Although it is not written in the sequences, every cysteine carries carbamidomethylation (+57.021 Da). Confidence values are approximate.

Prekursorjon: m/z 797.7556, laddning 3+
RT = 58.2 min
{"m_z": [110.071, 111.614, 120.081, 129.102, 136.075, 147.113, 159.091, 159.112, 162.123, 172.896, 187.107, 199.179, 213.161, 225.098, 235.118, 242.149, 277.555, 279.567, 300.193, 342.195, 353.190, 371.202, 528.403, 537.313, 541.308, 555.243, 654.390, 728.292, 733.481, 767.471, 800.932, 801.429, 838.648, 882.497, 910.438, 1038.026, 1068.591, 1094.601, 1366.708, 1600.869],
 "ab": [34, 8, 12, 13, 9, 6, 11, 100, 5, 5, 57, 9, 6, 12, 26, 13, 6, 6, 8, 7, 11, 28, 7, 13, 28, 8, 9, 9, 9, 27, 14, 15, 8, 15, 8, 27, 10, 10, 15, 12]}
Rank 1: SVLQNTFPHANIWDILGIHSK picked at isotope +1 - 90%
Mods: none; Elemental formula: C110H168N30O30; Calculated mass: 2389.2543 Da; Backbone bonds with an ion: 10 of 20; Source protein: UDP-glucose:glycoprotein glucosyltransferase 2 (UGGT2, Q9NYU1); Position in protein: 578-598; Neutral mass: 2390.245 Da (M+1 peak); Order not shown by the fragments: S1-V2, Q4-F7, P8-I12, G17-I18, H19-S20
Interpreted peaks: H immonium 110.071 | F immonium 120.081 | y1-H2O 129.102 | y1 147.113 | W immonium 159.091 | a2 159.112 | b2 187.107 | internal-VL 213.161 | internal-HS 225.098 | internal-PH 235.118 | internal-LQ 242.149 | b3 300.193 | y3-H2O 353.190 | y3 371.202 | y5 541.308 | y6 654.390 | y7 767.471 | y14^2 800.932 | y14^2 iso1 801.429 | y8 882.497 | y9 1068.591 | y14 1600.869

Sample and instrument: In terms of species, the sample is from Homo sapiens. Proteins were digested with trypsin. How were the ions fragmented? By HCD.